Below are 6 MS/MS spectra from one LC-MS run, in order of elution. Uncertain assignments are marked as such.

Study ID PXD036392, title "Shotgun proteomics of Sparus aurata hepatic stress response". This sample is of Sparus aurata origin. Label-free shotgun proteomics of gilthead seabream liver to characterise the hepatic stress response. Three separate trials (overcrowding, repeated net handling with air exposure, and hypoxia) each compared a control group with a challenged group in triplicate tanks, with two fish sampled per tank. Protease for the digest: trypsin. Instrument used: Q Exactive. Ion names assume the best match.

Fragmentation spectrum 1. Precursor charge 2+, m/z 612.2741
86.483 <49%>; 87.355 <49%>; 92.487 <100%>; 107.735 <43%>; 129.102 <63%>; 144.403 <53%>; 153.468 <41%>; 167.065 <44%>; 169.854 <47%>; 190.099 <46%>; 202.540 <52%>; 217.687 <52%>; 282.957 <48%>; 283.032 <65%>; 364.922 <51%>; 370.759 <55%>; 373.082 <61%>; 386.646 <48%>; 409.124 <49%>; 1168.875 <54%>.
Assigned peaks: no ion series assigned
Possible sequences: no peptide assigned

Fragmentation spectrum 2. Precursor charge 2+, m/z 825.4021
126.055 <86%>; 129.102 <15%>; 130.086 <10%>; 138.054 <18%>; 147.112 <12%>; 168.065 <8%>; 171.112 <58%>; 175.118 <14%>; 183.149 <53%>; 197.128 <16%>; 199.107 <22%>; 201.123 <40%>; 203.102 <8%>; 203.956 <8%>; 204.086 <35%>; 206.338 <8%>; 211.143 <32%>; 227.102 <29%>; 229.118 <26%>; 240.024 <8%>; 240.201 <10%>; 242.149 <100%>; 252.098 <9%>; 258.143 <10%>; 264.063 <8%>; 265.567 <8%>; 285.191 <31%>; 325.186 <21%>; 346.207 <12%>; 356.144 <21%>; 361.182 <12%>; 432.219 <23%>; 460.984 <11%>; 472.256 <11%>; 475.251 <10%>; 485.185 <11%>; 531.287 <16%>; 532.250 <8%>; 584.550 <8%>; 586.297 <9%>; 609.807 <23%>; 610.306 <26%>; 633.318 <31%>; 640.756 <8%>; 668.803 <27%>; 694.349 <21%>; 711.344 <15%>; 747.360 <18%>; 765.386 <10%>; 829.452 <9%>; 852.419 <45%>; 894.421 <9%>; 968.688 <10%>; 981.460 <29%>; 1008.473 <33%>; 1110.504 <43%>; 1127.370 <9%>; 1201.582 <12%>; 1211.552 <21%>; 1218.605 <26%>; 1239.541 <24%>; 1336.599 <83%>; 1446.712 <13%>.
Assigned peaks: no ion series assigned
Possible sequences: unassigned

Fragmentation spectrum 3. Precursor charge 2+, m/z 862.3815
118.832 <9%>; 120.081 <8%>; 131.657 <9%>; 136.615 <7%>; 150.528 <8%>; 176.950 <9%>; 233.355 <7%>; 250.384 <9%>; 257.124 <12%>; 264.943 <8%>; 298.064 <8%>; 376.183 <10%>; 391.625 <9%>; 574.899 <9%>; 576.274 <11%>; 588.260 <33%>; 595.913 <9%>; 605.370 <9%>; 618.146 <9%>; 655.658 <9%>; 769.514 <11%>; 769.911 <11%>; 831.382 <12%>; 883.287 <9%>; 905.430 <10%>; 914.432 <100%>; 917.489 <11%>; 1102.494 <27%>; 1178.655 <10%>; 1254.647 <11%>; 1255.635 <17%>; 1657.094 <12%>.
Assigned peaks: no ion series assigned
Possible sequences: no peptide assigned

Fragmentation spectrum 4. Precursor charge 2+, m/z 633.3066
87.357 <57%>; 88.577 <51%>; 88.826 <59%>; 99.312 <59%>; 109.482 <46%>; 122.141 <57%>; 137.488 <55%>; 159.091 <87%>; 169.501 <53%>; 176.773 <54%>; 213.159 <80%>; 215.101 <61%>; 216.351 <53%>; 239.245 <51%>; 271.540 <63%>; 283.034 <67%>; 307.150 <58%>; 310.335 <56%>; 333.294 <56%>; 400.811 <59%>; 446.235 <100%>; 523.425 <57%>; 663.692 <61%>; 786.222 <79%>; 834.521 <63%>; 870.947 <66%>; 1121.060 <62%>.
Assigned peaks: no ion series assigned
Possible sequences: unidentified

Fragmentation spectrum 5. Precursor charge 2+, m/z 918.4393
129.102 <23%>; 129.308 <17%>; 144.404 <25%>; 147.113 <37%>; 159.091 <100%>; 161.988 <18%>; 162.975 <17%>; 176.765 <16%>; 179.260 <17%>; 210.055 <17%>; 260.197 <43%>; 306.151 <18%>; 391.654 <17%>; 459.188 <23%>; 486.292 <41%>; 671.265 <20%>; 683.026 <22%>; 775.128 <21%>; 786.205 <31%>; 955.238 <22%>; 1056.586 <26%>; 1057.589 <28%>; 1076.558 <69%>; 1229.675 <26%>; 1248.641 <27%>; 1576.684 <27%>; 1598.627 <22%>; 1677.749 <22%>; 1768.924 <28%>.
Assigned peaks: no ion series assigned
Possible sequences: unassigned

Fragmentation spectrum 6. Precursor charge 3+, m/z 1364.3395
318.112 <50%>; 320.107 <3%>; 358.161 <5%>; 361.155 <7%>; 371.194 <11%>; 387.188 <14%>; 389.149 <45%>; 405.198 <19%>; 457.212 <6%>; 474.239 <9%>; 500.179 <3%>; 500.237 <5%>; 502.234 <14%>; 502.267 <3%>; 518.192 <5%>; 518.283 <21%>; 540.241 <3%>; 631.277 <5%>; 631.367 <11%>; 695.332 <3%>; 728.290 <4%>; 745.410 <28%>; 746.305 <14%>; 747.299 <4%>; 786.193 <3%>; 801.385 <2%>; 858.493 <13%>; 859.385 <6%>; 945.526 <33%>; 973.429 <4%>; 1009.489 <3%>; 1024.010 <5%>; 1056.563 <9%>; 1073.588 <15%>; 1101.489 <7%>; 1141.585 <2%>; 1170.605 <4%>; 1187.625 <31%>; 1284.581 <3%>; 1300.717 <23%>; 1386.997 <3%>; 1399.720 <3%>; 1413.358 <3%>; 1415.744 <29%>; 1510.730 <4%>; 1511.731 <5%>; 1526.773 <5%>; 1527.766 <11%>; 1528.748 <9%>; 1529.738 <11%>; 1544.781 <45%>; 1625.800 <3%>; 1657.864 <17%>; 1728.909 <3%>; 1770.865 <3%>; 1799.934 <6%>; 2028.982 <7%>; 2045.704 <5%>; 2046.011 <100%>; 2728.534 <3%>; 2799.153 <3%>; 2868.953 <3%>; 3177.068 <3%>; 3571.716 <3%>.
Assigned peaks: no ion series assigned
Possible sequences: no peptide assigned